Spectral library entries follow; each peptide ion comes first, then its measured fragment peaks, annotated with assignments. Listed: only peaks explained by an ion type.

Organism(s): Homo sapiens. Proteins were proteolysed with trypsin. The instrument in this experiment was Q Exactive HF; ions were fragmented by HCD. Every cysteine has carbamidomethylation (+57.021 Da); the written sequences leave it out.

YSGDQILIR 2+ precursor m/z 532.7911
136.0757 100 immonium Y
158.0927 4 y1-17
175.1190 28 y1
199.1805 5 IL-28 internal
223.1077 30 a2
227.1753 3 IL internal
242.1498 5 QI internal
251.1026 13 b2
288.2029 9 y2
401.2868 15 y3
514.3713 11 y4
625.4042 4 y5-17
642.4290 20 y5
757.4570 7 y6
814.4778 48 y7
883.4979 3 y8-18
901.5100 42 y8
Confidence: confident

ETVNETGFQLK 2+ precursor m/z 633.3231
120.0808 98 immonium F
129.1022 75 y1-18
130.0863 47 y1-17
147.1128 67 y1
173.1284 28 TV-28 internal
201.1236 14 TV internal
203.1027 40 a2
213.0870 100 b2-18
214.1185 27 VN internal
216.0978 19 NE-28 internal
226.0825 17 NE-18 internal
231.0976 41 b2
244.0930 29 NE internal
260.1967 25 y2
276.1344 26 FQ internal
312.1551 29 b3-18
333.1555 16 GFQ internal
370.2446 16 y3-18
371.2287 21 y3-17
388.2564 21 y3
426.1977 12 b4-18
434.2038 12 TGFQ internal
535.3253 14 y4
555.2397 18 b5-18
592.3453 65 y5
693.3929 83 y6
804.4242 15 y7-18
822.4363 41 y7
919.4512 20 y8-17
936.4782 83 y8
1035.5475 25 y9
Confidence: confident

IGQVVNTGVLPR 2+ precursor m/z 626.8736
171.1127 11 b2
175.1189 21 y1
240.1344 9 TGV-18 internal
258.1448 24 TGV internal
272.1724 20 y2
285.1557 17 GQV internal
299.1713 62 b3
370.2446 14 a4
385.2562 15 y3
398.2392 16 b4
532.8141 10 y10-18(2+)
541.3455 24 y5
642.3924 22 y6
756.4358 76 y7
855.5036 100 y8
954.5714 43 y9
1139.6525 15 y11
Confidence: confident